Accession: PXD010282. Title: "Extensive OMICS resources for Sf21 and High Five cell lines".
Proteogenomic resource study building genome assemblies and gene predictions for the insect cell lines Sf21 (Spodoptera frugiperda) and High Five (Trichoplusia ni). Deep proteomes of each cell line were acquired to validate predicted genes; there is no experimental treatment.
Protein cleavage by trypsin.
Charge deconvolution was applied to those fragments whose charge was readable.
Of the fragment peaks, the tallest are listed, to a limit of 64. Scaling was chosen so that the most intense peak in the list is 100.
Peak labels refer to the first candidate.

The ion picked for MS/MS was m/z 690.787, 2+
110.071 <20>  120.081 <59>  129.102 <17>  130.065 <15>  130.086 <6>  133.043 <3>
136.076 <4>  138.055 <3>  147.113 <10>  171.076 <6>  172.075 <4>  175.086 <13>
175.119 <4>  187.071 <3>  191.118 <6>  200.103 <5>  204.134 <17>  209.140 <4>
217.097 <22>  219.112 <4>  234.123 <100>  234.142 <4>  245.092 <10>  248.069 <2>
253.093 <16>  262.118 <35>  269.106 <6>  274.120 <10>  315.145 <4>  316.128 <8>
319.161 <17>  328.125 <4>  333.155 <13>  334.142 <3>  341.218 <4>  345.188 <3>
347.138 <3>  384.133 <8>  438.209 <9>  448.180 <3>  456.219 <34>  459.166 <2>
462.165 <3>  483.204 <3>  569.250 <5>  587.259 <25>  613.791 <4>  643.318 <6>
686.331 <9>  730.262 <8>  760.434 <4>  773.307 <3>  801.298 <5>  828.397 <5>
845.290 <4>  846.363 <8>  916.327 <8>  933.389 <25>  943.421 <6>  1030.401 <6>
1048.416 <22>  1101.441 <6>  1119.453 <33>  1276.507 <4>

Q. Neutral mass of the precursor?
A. Take the m/z, subtract 1.00728, multiply what remains by 2, and you get 1379.559 Da.

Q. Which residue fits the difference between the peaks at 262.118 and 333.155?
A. gap=71.037; residue=alanine (A); residue mass=71.037

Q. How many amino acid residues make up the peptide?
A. The peptide is 12 residues long.

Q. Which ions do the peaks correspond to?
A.
- 110.071: imm(H)
- 120.081: imm(F)
- 129.102: y1-H2O
- 130.086: y1-NH3
- 133.043: imm(C(cam))
- 147.113: y1
- 187.071: internal-AD
- 191.118: internal-FA-CO
- 204.134: y2
- 219.112: internal-FA
- 234.123: a2
- 245.092: b2-NH3
- 248.069: internal-SC[Carbamidomethyl]
- 253.093: internal-HD
- 262.118: b2
- 269.106: internal-MH
- 315.145: b3-H2O
- 316.128: b3-NH3
- 319.161: y3
- 333.155: b3
- 334.142: internal-FAD
- 347.138: internal-SC[Carbamidomethyl]V
- 384.133: internal-MHD
- 438.209: y4-H2O
- 448.180: b4
- 456.219: y4
- 462.165: internal-DSC[Carbamidomethyl]V
- 483.204: internal-VMHD
- 569.250: y5-H2O
- 587.259: y5
- 686.331: y6
- 846.363: y7
- 933.389: y8
- 1030.401: y9-H2O
- 1048.416: y9
- 1101.441: y10-H2O
- 1119.453: y10

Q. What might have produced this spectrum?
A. NFADSC[Carbamidomethyl]VMHDGK [secure]